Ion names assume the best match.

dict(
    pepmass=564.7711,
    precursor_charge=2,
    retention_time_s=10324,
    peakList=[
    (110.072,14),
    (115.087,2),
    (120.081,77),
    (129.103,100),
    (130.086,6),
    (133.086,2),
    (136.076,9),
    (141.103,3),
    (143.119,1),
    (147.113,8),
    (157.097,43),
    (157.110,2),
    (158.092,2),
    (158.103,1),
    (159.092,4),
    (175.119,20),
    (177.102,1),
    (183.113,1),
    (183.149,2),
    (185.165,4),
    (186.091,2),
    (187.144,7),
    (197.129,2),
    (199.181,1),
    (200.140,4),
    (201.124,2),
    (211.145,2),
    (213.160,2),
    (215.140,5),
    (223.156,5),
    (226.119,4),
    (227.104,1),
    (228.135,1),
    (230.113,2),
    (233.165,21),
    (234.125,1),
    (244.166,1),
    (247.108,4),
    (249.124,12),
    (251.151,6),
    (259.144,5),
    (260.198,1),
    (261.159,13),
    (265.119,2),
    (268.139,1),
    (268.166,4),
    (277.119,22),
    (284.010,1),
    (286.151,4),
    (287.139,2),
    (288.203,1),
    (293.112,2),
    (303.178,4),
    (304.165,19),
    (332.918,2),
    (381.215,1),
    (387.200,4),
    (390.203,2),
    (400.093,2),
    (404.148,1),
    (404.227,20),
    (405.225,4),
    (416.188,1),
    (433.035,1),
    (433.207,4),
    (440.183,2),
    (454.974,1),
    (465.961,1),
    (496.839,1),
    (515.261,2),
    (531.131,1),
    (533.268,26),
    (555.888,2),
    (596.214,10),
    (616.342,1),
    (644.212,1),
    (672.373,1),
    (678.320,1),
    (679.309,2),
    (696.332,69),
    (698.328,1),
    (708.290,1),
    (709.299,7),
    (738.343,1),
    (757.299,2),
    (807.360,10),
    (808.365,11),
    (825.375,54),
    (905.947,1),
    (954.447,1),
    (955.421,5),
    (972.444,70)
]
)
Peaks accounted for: 120.081 = imm. F, 129.103 = a1, 136.076 = imm. Y, 157.097 = b1, 157.110 = y1-H2O, 158.092 = y1-NH3, 158.103 = b1 isotope, 175.119 = y1, 230.113 = internal TQ, 249.124 = internal FE-CO, 265.119 = internal EY-CO, 277.119 = internal FE, 293.112 = internal EY, 303.178 = y2, 304.165 = b2, 387.200 = y3-NH3, 404.227 = y3, 433.207 = b3, 440.183 = internal FEY, 515.261 = y4-H2O, 533.268 = y4, 678.320 = y5-H2O, 679.309 = y5-NH3, 696.332 = y5, 807.360 = y6-H2O, 825.375 = y6, 955.421 = y7-NH3, 972.444 = y7
Sequence: [Carbamyl]-IFEYETQR
Assignment confidence: confident
Modified residues: carbamylation on the N-terminus
Elemental formula: C50H73N13O17
Theoretical neutral mass: 1127.5247 Da
Error: +2.6 ppm
Share of listed intensity explained: 73%
Bond coverage: 7 of 7
Source protein: Emerin (EMD, P50402)
Position in protein: 38-45
Residues whose order the peaks leave open: none

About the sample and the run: The sample material stems from Homo sapiens. Conditions of this sample: strain: HEK293T; material: cells; method: Q Exactive, data-dependent MS/MS. The proteins had been digested by trypsin. Fragmentation mode: HCD.